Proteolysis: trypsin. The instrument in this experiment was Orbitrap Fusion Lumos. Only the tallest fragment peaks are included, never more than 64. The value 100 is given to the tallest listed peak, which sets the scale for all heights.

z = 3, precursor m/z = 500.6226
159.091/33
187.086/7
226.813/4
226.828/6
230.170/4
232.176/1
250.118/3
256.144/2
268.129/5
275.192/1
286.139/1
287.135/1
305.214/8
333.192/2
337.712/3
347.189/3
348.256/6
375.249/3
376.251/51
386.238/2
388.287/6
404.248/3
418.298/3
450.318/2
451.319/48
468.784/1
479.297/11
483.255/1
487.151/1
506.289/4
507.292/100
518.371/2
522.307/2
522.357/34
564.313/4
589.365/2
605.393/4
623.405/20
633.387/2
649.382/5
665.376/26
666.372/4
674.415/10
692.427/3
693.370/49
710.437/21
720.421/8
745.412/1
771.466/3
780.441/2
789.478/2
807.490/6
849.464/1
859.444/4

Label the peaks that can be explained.
y_1 (451.319), y_2 (522.357), y_3 (623.405), y_4 (710.437), y_5 (807.490), y_5++ (404.248), b_1 (376.251), b_2 (507.292), b_3 (693.370), y_3-H2O (605.393), y_4-H2O (692.427), y_5-H2O (789.478), b_5-H2O (859.444), a_1 (348.256), a_2 (479.297), a_3 (665.376), internal PST-H2O (268.129), internal PST (286.139), imm W (159.091), whole tag (305.214)

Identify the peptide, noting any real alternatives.
[TMTpro]-AMWPSTAK[TMTpro] [high]

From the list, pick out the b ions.
b1, b2 and b3.

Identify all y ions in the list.
y1, y2, y3, y4 and y5.

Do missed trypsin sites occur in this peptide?
No missed sites.

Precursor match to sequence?
The m/z should be 500.6227 in theory, so the error is -0.2 ppm.